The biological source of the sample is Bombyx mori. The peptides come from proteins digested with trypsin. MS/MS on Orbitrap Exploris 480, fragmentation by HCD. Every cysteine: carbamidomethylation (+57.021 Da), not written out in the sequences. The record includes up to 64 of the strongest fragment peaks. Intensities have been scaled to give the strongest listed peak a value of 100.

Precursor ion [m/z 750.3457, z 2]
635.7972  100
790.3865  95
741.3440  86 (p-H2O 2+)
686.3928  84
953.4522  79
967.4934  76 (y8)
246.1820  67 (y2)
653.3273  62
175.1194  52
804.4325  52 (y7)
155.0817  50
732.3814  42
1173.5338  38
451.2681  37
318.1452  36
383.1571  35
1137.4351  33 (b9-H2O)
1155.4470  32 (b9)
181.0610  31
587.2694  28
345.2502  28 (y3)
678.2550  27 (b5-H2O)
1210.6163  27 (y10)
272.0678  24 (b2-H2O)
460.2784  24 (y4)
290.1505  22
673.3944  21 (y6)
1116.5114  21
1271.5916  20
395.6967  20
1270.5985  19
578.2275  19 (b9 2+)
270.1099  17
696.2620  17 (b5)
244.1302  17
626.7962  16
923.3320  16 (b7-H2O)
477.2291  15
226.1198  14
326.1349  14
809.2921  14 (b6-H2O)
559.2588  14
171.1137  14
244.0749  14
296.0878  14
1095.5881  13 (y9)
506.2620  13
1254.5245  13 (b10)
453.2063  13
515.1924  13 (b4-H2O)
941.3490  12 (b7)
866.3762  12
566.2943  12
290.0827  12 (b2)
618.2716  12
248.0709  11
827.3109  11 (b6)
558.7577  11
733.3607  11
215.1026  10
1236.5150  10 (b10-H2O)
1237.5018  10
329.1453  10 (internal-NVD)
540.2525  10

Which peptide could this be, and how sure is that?
(ac)-SCDKYMNVDVVK - probable, 90%